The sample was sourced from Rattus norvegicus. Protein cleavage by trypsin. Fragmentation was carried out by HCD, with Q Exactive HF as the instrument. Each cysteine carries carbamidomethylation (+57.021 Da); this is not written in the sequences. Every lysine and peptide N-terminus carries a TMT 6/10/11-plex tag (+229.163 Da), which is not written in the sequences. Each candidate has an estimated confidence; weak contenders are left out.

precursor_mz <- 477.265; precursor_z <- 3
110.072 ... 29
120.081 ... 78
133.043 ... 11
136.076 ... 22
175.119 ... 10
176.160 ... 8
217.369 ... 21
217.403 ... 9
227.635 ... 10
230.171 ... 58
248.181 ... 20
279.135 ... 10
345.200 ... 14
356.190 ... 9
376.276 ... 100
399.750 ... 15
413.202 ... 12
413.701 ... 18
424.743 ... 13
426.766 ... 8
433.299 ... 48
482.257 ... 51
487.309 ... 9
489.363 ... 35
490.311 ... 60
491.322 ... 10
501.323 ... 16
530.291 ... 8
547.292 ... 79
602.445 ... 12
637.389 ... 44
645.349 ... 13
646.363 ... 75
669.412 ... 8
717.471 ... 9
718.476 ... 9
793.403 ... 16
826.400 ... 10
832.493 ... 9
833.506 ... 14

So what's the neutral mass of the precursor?
1428.773 Da, found by subtracting 1.00728 from the m/z and multiplying the difference by 3.

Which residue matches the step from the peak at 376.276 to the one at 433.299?
The residue mass of glycine (G) is 57.021, which matches the gap of 57.023.

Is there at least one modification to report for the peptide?
Yes, this peptide carries oxidation on M5.

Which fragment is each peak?
376.28 -> y1 | 547.29 -> b3 | 120.08 -> immonium F | 646.36 -> b4 | 230.17 -> cleaved tag | 433.30 -> y2 | 637.39 -> y4 | 793.40 -> b5

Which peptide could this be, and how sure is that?
TTDVM[Oxidation]FGGK
Est. probability: 99%
Could also be: -

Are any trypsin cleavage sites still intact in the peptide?
Zero missed sites.

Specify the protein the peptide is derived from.
S-adenosylhomocysteine hydrolase-like protein 1 (Ahcyl1, B5DFN2), residues 257 to 265.

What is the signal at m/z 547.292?
m/z 547.292 is due to b3, that is, the first 3 residues (TTD), charge 1+.